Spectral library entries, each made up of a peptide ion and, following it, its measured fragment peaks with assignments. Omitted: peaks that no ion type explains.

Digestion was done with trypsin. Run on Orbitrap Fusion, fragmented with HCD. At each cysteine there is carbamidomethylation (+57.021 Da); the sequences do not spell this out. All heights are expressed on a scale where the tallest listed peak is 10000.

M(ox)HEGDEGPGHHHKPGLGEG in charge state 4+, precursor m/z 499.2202
[
155.082 2106 [int. GP]
187.071 5894 [y2-H2O+]
221.103 3034 [b2-CH4SO+]
268.165 1093 [int. PGL]
285.101 4866 [b2+]
293.599 1044 [b5++]
358.121 1864 [b6++]
407.168 1115 [b4-CH4SO+]
408.208 2044 [y12+++]
414.145 1799 [b3+]
454.231 1280 [int. PGLGE]
471.165 1898 [b4+]
522.192 1216 [b5-CH4SO+]
529.261 4004 [y6+]
563.282 2080 [y11++]
586.192 6986 [b5+]
602.801 4809 [y12-H2O++]
611.807 10000 [y12++]
631.312 1936 [y13-H2O++]
640.318 7802 [y13++]
695.834 1113 [y14-H2O++]
715.235 1540 [b6+]
772.255 1453 [b7+]
794.411 1557 [y8+]
931.472 1034 [y9+]
]
How sure: 90%
Competing matches: MH(ox)EGDEGPGHHHKPGLGEG, 5%